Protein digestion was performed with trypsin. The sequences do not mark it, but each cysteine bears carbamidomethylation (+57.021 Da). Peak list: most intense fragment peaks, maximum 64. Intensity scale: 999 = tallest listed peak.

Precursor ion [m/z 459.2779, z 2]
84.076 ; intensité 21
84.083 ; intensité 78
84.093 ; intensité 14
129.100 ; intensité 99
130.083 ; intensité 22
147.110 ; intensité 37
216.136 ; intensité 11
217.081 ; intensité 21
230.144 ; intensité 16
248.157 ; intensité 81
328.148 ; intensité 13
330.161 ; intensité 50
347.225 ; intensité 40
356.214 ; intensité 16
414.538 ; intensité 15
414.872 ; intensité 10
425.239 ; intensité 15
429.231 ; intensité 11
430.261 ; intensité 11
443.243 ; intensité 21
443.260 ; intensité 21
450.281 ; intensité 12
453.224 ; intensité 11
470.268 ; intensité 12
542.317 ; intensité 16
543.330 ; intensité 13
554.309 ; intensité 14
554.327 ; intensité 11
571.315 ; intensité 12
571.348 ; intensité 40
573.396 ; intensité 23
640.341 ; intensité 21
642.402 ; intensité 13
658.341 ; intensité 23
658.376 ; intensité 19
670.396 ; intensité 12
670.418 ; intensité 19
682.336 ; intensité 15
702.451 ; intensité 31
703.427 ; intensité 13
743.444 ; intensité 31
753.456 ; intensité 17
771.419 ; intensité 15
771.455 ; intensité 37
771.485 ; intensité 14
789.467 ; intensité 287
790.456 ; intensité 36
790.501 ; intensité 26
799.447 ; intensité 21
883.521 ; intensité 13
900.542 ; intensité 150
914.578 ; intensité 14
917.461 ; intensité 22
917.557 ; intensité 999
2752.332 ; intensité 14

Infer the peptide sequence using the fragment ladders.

The 2+ precursor at m/z 459.2779 corresponds to a neutral mass of 916.541 Da.

y series, read from the C-terminus, beginning at water plus a proton (19.018):
y1 147.110: +128.092 = K
y2 248.157: +101.047 = T
y3 347.225: +99.068 = V
y5 573.396: +226.171 = a mass that would fit L/I + L/I
y6 702.451: +129.055 = E
y7 789.467: +87.016 = S
Difference between MH+ and the last y ion: 128.08 = K

b ladder, starting at 1.007 for a proton, read from the N-terminus:
b2 216.136: +215.129 = a gap (could be K + S, in either order)
b? 571.348: +355.212 = residues left unassigned
b? 670.418: +99.070 = V
b? 771.455: +101.037 = T
Last b ion to whole peptide (MH+, less water): 128.08 = K

That gives KSE[226.171 Da]VTK; these steps do not settle the rest.

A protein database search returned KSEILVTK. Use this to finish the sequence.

Gap 226.171 -> IL (226.168)
Whole peptide: calculated 916.559 Da, measured 916.541.

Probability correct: 0.90
Interpreted peaks: {"y1-H2O": 129.100, "y1": 147.110, "b2": 216.136, "y2": 248.157, "b3-NH3": 328.148, "y3": 347.225, "int EIL": 356.214, "p-H2O++": 450.281, "b5-NH3": 554.327, "b5": 571.348, "y5": 573.396, "b6": 670.418, "y6": 702.451, "b7-H2O": 753.456, "b7": 771.455, "y7": 789.467, "p": 917.557}